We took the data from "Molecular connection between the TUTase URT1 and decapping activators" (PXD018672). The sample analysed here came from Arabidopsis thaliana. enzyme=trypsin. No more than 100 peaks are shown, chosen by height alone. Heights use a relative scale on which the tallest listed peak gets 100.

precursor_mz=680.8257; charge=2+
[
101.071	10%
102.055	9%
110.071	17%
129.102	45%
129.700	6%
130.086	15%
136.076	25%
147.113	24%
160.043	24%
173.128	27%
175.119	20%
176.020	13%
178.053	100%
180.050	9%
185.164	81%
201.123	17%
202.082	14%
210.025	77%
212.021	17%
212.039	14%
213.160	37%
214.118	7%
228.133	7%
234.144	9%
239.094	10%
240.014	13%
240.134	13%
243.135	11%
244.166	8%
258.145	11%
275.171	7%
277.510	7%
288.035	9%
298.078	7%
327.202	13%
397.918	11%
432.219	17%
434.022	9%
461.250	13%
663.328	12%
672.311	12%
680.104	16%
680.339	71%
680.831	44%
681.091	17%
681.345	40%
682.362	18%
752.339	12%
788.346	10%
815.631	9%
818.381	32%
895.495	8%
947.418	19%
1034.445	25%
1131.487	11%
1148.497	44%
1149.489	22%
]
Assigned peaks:
- y1 +K, 147.11
- y2 +Q, 275.17
- y3 +W, 461.25
- y7, 818.38
- y8 +E, 947.42
- y9 +S, 1034.45
- y10 +N, 1148.50
- b2 +IV, 213.16
- b3 +N, 327.20
- y1-H2O, 129.10
- y1-NH3, 130.09
- y2-NH3, 258.15
- a2, 185.16
- p-NH3^2, 672.31
- p^2, 680.83
- imm Q, 101.07
- imm E, 102.06
Peptide: IVNSEGNDAWQK (0.99)
PTMs: none | Molecular formula: C58H89N17O21 | Mass error: -3.7 ppm | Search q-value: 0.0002 | Residues whose order the peaks leave open: I1-V2, G6-A9